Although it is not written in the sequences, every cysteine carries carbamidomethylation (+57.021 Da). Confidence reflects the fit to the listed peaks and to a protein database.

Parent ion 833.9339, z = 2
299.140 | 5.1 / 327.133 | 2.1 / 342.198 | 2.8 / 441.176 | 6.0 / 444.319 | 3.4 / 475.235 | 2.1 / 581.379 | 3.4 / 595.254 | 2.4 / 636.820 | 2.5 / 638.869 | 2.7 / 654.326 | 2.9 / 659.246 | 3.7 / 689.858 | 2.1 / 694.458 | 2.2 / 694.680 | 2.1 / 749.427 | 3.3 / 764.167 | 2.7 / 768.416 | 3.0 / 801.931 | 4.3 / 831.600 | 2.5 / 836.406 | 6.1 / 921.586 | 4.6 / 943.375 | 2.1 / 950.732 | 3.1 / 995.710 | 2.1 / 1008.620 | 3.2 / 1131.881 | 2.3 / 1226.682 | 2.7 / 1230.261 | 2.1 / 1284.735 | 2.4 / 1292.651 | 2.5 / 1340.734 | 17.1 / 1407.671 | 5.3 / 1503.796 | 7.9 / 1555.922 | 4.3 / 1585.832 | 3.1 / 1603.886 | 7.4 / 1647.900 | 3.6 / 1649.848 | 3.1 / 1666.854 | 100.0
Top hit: YYNM[Oxidation]ASGAVIHLALK, high
PTMs: oxidation on M4
Calculated mass: 1665.8549 Da
Bonds covered: 9 of 14
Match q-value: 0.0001
From protein: Splicing factor 3A subunit 1 (Sf3a1, Q8K4Z5)
Position in protein: 770-784
Organism: Mus musculus
Precursor neutral mass: 1665.853 Da
Order not shown by the fragments: M4-A5, G7-V9, L12-A13, L14-K15
Assigned peaks:
m/z 1666.854: parent+
m/z 1340.734: y13+
m/z 1503.796: y14+
m/z 441.176: b3+
m/z 1407.671: b13+
m/z 299.140: a2+
m/z 921.586: y9+
m/z 801.931: parent-CH4SO++
m/z 659.246: b5+
m/z 581.379: y5+
m/z 444.319: y4+
m/z 1008.620: y10+
m/z 1226.682: y12+
m/z 595.254: b5-CH4SO+
m/z 694.458: y6+
m/z 327.133: b2+

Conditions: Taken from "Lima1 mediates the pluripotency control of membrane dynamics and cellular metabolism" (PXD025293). The biological source of the sample is Mus musculus. Recorded for this sample: treatment: proximity-dependent biotinylation of Lima1 interactors; extract: anti-biotin antibody enrichment of biotinylated peptides. Proteins were digested with trypsin. What were the spectra measured on? timsTOF Pro. Fragments with a clear isotope pattern were recalculated as singly charged ions.